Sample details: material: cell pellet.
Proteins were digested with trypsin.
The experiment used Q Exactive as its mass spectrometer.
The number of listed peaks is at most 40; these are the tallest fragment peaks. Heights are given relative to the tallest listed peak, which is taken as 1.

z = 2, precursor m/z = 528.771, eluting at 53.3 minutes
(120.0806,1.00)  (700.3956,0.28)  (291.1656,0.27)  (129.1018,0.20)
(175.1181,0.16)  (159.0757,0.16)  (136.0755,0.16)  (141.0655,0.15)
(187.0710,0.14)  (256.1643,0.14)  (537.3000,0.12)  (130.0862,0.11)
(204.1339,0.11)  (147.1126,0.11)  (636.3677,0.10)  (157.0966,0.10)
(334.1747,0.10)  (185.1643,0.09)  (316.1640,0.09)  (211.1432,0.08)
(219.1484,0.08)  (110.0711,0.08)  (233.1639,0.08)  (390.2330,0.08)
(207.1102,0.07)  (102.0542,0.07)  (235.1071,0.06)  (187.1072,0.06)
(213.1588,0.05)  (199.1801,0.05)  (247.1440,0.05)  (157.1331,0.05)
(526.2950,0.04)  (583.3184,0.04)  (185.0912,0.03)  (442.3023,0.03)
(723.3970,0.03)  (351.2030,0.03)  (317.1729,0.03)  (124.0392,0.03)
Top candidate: GEFSVFVSGK
Conf.: firm, 99%
Alternative assignments: none
Mods: none
Elemental formula: C49H73N11O15
Matched intensity: 64%
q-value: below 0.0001
From protein: Ribosomal RNA small subunit methyltransferase I (rsmI, A0AA87NMU7)
Order not shown by the fragments: G1-E2
Labelled peaks: 120.0806 = Imm-F; 291.1656 = y3; 129.1018 = y1-H2O; 159.0757 = a2; 187.0710 = b2; 537.3000 = y5; 130.0862 = y1-NH3; 204.1339 = y2; 147.1126 = y1; 636.3677 = y6; 334.1747 = int. FSV; 316.1640 = int. FSV-H2O; 219.1484 = int. VF-CO; 390.2330 = y4; 207.1102 = int. FS-CO; 102.0542 = Imm-E; 235.1071 = int. FS; 187.1072 = y2-NH3; 247.1440 = int. VF; 723.3970 = y7